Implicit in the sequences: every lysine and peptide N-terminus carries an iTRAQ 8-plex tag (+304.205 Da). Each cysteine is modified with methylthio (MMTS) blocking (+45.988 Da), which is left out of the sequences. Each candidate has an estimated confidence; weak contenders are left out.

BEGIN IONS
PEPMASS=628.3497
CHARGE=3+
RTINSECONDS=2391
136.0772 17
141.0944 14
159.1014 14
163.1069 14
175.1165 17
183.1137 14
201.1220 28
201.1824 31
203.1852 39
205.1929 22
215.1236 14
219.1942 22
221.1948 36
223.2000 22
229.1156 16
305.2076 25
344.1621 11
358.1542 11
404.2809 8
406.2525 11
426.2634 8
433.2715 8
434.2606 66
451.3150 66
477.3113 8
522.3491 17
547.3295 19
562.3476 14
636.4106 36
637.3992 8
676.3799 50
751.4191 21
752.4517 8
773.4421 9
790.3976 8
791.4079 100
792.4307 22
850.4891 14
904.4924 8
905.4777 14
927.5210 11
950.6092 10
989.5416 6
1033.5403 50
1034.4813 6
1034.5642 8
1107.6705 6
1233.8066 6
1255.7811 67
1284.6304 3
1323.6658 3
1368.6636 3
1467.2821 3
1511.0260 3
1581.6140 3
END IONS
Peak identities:
451.3150	y_1 +K
636.4106	y_3 +GQ
751.4191	y_4 +D
850.4891	y_5 +V
434.2606	b_1 +E
547.3295	b_2 +L
676.3799	b_3 +E
791.4079	b_4 +D
904.4924	b_5 +L
1033.5403	b_6 +E
562.3476	y_2-NH3
406.2525	a_1
201.1220	DL-CO internal
229.1156	DL internal
Leading candidate: ELEDLEVDGQK (99%)
Chemical formula: C67[13C]14H135N19[15N]2O29 | Monoisotopic mass: 1882.0145 Da | Precursor mass error: +6.8 ppm | Intensity explained: 46% | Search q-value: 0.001 | Protein: RNA cytosine C(5)-methyltransferase NSUN2 (NSUN2, Q08J23) | Residues: 101-111 | Protein's organism: Homo sapiens | Precursor neutral mass: 1882.027 Da | Residues the ladder does not order: G9-Q10

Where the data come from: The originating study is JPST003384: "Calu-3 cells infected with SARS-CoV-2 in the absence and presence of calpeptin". Species: Homo sapiens. Conditions of this sample: strain: Calu-3; material: cells. Peptides were produced with trypsin as the protease. The instrument in this experiment was TripleTOF 5600.